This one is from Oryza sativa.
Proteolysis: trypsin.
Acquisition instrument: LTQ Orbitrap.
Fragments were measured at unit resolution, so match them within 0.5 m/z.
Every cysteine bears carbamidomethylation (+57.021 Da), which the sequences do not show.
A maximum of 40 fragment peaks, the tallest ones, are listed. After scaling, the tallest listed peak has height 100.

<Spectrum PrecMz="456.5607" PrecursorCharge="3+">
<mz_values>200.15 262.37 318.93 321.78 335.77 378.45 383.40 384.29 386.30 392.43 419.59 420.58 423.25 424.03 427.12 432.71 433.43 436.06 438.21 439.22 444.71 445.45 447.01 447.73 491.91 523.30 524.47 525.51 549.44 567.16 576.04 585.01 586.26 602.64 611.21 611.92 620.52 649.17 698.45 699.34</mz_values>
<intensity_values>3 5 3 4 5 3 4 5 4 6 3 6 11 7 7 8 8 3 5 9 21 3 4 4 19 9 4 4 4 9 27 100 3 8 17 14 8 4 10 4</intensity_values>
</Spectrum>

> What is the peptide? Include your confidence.
1. AKADHFIEHGDK 99%

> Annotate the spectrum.
- y10^2, 585.01
- y10-H2O^2, 576.04
- y8^2, 491.91
- b11^2, 611.21
- y7^2, 423.25
- y6, 698.45
- y4-NH3, 439.22
- b5, 523.30
- b7^2, 392.43
- b6^2, 335.77
- b4, 386.30
- y9^2, 549.44
- y6 iso1, 699.34
- b9^2, 525.51
- b5 iso1, 524.47
- b2, 200.15

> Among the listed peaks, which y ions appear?
y6, y7, y8, y9 and y10.

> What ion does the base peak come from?
m/z 585.01 is assigned as y10^2, that is, the last 10 residues (ADHFIEHGDK), charge 2+.

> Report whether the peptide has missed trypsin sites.
1, after K2.

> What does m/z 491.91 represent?
Peak at m/z 491.91, assigned y8^2: the last 8 residues (HFIEHGDK), charge 2+.